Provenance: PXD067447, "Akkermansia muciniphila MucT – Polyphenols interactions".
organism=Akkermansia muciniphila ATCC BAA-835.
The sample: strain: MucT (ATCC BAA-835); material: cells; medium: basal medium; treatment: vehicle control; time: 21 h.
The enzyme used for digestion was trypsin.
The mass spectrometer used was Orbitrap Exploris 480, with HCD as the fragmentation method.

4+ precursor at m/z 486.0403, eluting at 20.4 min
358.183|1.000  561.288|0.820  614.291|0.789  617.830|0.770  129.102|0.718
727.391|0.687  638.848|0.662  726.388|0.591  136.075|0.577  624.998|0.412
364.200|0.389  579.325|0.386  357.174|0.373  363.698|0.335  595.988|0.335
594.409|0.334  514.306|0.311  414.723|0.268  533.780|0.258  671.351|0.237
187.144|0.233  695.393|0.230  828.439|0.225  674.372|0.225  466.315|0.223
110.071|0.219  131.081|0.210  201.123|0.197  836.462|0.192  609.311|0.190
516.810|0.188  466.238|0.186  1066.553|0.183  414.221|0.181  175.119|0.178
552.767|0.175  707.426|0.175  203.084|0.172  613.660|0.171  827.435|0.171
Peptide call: RLPVKIIGTGSYVPERR (confidence 90%)
Elemental formula: C87H149N27O23
Precursor error: +0.1 ppm
Bonds covered: 5 of 16
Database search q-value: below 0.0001
Protein: Beta-ketoacyl-[acyl-carrier-protein] synthase III (fabH, B2UPJ0)
Residues: 11-27
Taxon: Akkermansia muciniphila
Residues the ladder does not order: R1-V4, G8-R16
Peak assignments:
mz,ion
136.075,imm(Y)
175.119,y(1)
466.315,b(4)
561.288,y(10)^2
594.409,b(5)
609.311,y(11)-17^2
617.830,y(11)^2
674.372,y(12)^2
Probably co-isolated: SRNPEAYRELYTITPDKNPR (5+, m/z 484.85): b(3) 358.183, y(4) 514.306, y(6) 726.388, y(7) 827.435